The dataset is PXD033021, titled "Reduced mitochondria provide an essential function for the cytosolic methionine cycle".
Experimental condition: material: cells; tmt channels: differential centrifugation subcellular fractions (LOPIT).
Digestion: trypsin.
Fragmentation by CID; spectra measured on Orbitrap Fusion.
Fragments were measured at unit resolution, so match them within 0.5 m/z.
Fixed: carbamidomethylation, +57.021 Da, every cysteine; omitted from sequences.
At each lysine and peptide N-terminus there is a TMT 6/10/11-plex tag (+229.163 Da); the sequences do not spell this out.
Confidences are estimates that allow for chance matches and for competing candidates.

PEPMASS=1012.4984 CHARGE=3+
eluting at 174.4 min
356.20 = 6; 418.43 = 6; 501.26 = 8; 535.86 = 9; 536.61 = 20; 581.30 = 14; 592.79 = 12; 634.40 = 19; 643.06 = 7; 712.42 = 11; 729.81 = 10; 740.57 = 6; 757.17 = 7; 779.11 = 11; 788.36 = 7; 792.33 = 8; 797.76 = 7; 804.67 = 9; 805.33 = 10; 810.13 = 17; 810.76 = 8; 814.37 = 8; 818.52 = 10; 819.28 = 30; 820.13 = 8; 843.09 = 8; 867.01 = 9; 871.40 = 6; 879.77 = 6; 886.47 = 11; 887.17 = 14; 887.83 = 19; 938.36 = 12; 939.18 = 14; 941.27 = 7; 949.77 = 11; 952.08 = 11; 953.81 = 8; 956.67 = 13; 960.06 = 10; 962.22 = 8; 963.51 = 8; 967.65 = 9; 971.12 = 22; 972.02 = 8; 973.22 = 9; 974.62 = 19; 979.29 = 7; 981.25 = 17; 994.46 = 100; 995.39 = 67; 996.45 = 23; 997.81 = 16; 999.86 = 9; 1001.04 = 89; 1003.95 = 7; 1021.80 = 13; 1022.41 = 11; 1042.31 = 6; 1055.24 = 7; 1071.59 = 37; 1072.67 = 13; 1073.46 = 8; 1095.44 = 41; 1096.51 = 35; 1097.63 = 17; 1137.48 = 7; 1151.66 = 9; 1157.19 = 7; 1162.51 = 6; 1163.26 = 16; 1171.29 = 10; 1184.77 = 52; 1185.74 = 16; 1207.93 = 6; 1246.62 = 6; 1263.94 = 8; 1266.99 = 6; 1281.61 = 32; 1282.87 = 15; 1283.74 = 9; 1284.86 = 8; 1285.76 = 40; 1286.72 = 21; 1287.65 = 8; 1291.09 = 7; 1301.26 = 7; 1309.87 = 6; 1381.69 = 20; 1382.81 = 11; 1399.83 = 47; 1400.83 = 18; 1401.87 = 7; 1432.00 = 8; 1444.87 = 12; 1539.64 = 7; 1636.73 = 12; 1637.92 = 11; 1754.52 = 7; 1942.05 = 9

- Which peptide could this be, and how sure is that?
  - NWEEVLALTNPEEWTPNAMYAATR [99%]

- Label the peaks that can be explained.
    418.43 y4
  581.30 y5
  712.42 y6
  994.46 y9
  1095.44 y10
  1281.61 y11
  1539.64 y13
  1636.73 y14
  819.28 y14²⁺
  788.36 b4
  1071.59 b7
  1184.77 b8
  1285.76 b9
  1399.83 b10
  971.12 b14²⁺
  1021.80 b15²⁺
  1162.51 b18²⁺
  1309.87 b20²⁺
  810.13 y14-H2O²⁺
  867.01 y15-H2O²⁺
  1381.69 b10-H2O
  804.67 b12-H2O²⁺
  962.22 b14-H2O²⁺
  995.39 y9 M+1
  1072.67 b7 M+1
  1096.51 y10 M+1
  1185.74 b8 M+1
  1286.72 b9 M+1
  1382.81 b10-H2O M+1
  1400.83 b10 M+1
  1637.92 y14 M+1

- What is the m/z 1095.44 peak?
  The peak at m/z 1095.44 comes from y10, that is, the last 10 residues (TPNAMYAATR), charge 1+.

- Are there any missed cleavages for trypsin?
  None.